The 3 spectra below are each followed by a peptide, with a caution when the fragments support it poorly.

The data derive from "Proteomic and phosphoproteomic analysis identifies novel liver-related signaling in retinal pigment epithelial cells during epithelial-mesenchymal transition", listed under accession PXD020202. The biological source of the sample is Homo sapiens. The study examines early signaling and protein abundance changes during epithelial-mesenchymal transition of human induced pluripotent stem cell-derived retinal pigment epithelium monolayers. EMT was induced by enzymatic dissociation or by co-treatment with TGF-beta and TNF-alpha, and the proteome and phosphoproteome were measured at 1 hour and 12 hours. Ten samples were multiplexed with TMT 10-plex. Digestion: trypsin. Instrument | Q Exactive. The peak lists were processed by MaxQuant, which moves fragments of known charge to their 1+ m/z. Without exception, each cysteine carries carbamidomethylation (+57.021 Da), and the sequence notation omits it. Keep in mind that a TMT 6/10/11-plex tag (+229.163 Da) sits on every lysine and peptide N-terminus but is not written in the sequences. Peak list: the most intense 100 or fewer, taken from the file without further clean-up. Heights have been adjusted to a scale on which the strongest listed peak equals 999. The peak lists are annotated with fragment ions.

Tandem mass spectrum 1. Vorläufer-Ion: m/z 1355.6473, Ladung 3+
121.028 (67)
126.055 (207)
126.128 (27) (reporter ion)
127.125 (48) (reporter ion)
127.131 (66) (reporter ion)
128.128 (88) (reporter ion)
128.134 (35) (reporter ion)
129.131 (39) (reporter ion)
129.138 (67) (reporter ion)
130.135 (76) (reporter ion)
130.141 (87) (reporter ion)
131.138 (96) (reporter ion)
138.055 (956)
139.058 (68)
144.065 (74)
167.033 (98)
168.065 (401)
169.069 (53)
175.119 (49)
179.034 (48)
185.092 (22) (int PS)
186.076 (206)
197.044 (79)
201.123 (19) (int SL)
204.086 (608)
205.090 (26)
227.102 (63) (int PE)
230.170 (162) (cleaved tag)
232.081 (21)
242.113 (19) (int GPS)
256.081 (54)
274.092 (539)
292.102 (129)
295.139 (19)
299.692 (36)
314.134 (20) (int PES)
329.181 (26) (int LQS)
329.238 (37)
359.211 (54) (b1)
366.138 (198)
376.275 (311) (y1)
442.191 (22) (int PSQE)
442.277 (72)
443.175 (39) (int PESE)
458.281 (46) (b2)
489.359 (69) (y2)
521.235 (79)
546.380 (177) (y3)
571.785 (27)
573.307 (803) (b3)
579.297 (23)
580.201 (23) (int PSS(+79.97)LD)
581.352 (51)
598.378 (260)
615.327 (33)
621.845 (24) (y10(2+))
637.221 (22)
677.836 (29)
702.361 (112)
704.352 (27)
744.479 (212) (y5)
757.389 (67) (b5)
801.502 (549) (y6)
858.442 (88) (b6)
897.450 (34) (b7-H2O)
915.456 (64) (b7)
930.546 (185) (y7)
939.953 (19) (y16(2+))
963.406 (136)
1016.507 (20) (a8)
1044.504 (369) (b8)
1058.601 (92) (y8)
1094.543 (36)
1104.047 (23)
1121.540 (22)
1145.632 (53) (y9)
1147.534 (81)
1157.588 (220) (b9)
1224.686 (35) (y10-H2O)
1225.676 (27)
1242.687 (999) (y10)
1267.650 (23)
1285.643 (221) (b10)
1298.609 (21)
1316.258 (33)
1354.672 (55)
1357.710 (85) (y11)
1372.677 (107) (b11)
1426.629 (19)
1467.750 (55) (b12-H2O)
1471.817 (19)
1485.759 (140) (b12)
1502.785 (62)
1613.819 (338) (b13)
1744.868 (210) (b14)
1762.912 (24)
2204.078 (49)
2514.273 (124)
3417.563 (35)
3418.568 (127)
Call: EVDPSTGELQSLQMPESEGPSS(+79.97)LDPSQEGPTGLK
Reliability: 0.45
Also possible: EVDPSTGELQSLQMPESEGPS(+79.97)SLDPSQEGPTGLK 0.45; EVDPSTGELQSLQMPES(+79.97)EGPSSLDPSQEGPTGLK 0.10
Localization is not certain.
Source protein: Sequestosome-1 (SQSTM1, Q13501)

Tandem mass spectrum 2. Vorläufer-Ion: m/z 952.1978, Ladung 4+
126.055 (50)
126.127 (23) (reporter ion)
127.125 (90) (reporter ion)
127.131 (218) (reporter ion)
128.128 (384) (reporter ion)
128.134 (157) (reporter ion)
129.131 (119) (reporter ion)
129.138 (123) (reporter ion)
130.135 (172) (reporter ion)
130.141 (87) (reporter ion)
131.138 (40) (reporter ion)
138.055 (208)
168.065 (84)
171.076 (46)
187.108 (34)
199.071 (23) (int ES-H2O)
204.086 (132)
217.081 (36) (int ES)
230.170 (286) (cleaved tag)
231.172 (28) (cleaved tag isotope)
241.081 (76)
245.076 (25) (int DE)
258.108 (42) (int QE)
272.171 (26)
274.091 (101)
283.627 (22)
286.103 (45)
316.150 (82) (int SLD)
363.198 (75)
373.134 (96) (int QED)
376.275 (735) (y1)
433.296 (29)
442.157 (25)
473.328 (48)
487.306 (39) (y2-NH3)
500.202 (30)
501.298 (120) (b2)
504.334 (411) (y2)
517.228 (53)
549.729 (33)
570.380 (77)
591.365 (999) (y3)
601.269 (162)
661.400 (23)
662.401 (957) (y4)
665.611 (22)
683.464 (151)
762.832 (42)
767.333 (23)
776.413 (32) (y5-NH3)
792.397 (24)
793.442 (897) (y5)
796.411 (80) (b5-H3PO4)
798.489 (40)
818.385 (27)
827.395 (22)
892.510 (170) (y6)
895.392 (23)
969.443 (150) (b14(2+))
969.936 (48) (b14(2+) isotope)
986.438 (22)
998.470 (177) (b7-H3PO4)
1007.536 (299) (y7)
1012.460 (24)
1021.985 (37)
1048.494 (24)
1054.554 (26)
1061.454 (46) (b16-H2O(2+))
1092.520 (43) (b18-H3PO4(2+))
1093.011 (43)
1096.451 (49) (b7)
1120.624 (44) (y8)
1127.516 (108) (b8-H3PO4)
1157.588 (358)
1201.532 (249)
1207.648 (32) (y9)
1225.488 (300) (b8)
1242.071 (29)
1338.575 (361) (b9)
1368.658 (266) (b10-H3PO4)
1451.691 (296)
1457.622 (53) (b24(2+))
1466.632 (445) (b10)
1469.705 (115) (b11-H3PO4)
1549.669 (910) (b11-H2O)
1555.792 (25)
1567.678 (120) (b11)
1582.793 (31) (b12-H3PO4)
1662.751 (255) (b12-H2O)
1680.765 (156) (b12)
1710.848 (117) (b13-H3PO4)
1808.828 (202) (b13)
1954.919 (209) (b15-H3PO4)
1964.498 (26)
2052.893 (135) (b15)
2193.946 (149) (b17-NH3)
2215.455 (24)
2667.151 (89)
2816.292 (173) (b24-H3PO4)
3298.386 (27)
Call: DRPS(+79.97)ESDELQTIQEDSAATSESLDVMASQK
Reliability: 0.55
Also possible: DRPSES(+79.97)DELQTIQEDSAATSESLDVMASQK 0.40
Localization is not certain.
Source protein: Myelin basic protein (MBP, P02686)

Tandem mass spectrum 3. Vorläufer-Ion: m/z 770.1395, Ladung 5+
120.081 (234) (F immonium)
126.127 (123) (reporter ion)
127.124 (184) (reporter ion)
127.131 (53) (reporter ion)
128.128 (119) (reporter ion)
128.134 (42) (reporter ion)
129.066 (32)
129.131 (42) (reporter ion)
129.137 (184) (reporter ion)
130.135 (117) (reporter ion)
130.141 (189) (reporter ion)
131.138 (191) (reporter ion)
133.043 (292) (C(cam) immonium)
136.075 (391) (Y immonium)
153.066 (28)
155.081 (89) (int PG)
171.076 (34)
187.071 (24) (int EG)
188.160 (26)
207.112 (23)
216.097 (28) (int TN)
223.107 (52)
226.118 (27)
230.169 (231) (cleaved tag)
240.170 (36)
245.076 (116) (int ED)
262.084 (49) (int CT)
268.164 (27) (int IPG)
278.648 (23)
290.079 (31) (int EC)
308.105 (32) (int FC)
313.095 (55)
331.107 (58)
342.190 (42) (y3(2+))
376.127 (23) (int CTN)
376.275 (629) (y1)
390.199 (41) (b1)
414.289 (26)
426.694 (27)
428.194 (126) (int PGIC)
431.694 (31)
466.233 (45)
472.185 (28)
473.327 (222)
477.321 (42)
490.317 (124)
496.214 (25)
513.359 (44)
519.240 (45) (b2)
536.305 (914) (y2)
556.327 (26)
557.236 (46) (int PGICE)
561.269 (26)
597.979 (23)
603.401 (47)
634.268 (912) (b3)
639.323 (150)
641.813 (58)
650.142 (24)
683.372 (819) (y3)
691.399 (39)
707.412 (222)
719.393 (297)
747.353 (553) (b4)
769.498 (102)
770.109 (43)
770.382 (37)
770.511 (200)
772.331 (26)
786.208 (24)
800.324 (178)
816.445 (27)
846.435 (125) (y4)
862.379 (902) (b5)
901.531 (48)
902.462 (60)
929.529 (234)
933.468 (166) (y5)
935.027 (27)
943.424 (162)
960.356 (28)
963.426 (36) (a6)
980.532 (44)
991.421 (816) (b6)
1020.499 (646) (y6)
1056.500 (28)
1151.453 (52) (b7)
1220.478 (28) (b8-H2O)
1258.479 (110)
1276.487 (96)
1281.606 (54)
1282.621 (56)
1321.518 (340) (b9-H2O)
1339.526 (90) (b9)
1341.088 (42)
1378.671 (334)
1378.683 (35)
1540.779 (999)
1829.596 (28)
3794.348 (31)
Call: CEDIDECSTIPGICEGGECTNTVSSYFCK
Reliability: 0.99
Elemental formula: C152[13C]8H250N38[15N]2O59S5
Backbone bonds with an ion: 14 of 28
Source protein: Fibrillin-1 (FBN1, P35555)